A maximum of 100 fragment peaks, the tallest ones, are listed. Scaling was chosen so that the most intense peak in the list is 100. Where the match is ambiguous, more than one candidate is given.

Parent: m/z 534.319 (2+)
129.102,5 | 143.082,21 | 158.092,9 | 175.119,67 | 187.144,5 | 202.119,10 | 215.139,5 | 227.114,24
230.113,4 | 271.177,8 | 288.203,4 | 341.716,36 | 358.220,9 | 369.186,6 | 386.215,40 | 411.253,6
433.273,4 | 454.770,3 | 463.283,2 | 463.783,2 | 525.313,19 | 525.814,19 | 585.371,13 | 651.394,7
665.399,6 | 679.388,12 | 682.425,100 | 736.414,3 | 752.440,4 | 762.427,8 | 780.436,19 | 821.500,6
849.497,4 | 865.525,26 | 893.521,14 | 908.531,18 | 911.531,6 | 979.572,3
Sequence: AASRPPVTLR
Posterior probability: 0.99
Modified residues: none
Calculated mass: 1066.6247 Da
Cleavages seen: 7 of 9
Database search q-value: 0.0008
Precursor neutral mass: 1066.623 Da
Peptide ends: one end was not made by the enzyme
Order not shown by the fragments: P6-V7
Fragment matches: 143.082 -> b2, 158.092 -> y1-NH3, 175.119 -> y1, 187.144 -> int(TL-CO), 202.119 -> a3, 215.139 -> int(TL), 230.113 -> b3, 271.177 -> y2-NH3, 288.203 -> y2, 341.716 -> y6^2, 358.220 -> a4, 369.186 -> b4-NH3, 386.215 -> b4, 411.253 -> y7-NH3^2, 454.770 -> y8-NH3^2, 463.283 -> y8^2, 463.783 -> y8^2 13C, 525.313 -> prec-H2O^2, 525.814 -> prec-H2O^2 13C, 585.371 -> y5, 651.394 -> a7, 665.399 -> y6-NH3, 679.388 -> b7, 682.425 -> y6, 752.440 -> a8, 762.427 -> b8-H2O, 780.436 -> b8, 821.500 -> y7-NH3, 865.525 -> a9, 893.521 -> b9, 908.531 -> y8-NH3, 979.572 -> y9-NH3

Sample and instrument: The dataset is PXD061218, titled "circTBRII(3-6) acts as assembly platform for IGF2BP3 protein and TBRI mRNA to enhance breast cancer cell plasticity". Source species: Homo sapiens. Digest: trypsin. The measurements used Orbitrap Exploris 480 as the mass spectrometer and HCD for fragmentation.